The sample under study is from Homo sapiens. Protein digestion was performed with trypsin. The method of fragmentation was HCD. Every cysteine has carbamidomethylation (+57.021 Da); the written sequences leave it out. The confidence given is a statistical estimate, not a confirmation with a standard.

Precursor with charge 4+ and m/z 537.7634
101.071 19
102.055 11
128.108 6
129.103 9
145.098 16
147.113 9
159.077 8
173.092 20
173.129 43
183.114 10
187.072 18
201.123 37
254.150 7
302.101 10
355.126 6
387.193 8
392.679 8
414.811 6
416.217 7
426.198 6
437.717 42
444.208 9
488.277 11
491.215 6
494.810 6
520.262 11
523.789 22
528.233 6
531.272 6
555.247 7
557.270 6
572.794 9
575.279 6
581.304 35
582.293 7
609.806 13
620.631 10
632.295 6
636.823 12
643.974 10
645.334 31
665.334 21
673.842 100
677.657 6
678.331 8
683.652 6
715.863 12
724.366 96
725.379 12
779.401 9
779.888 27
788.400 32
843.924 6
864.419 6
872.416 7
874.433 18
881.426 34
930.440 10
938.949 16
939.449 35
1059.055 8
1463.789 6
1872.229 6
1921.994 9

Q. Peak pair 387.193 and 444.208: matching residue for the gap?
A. Spacing 57.015 -> glycine (G), residue mass 57.021.

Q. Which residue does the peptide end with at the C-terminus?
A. Lysine (K)

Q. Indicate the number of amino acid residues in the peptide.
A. Length: 20 residues.

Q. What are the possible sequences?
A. VTADGEQTGQDAERTNTRAK (high, 99%)

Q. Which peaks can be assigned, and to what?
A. 673.842 = y12^2+, 724.366 = y13^2+, 173.129 = a2, 201.123 = b2, 581.304 = y10^2+, 939.449 = y17^2+ 13C, 881.426 = y16^2+, 788.400 = y14^2+, 645.334 = y11^2+, 779.888 = y14-NH3^2+, 523.789 = y9^2+, 665.334 = y12-NH3^2+, 173.092 = int TA, 101.071 = Imm-Q, 187.072 = int AD, 145.098 = int TA-CO, 938.949 = y17^2+, 715.863 = y13-NH3^2+, 636.823 = y11-NH3^2+, 102.055 = Imm-E, 488.277 = y8^2+, 302.101 = int DGE, 930.440 = y17-NH3^2+, 183.114 = b2-H2O, 572.794 = y10-NH3^2+, 779.401 = y14-H2O^2+, 129.103 = y1-H2O, 444.208 = b5, 147.113 = y1, 159.077 = int TG, 387.193 = b4, 416.217 = a5, 254.150 = b3-H2O, 555.247 = b6-H2O, 872.416 = y16-H2O^2+, 426.198 = b5-H2O, 683.652 = y19^3+, 843.924 = y15-H2O^2+

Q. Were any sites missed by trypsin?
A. Yes: after R14 and R18 (2 in all).

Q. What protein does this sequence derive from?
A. Laminin subunit alpha-2 (LAMA2, P24043), residues 1657 to 1676.

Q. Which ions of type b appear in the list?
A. b2, b4 and b5.

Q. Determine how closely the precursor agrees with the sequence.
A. The theoretical value, m/z 537.7624, yields a relative error of +1.9 ppm.